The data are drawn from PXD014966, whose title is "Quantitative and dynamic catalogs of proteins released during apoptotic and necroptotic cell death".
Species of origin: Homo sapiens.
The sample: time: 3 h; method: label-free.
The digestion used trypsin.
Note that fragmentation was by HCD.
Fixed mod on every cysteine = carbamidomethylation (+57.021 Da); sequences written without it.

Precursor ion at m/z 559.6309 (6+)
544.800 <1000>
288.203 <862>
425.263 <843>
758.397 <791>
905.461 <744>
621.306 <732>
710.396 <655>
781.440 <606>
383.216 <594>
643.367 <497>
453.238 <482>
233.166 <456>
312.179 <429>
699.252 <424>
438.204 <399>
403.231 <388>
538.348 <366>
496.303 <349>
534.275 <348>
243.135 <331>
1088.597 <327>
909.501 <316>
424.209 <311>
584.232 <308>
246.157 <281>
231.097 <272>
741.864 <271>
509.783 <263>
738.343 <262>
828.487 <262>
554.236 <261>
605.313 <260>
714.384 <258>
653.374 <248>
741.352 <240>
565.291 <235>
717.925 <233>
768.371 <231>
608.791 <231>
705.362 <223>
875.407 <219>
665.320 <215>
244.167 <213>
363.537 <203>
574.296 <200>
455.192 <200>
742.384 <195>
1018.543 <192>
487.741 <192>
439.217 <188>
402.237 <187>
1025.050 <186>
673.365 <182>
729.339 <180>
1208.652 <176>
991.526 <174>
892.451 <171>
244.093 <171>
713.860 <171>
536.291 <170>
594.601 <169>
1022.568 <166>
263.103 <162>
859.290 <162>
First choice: AFLPTSHLSDHVANGPLLHHWLQAGDILHR (0.90)
Calculated monoisotopic mass: 3351.7377 Da | Share of listed intensity explained: 20% | Bonds covered: 10 of 29 | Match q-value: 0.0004 | Protein: Protein RRP5 homolog (PDCD11, Q14690) | Location: 662-691 | Protein's organism: Homo sapiens | Observed mass: 3351.742 Da | Residues the ladder does not order: A1-H19, H29-R30
Explained peaks: {"312.179": "y2", "425.263": "y3", "538.348": "y4", "653.374": "y5", "710.396": "y6", "781.440": "y7", "909.501": "y8", "1022.568": "y9", "1208.652": "y10", "673.365": "y11++", "892.451": "y8-NH3"}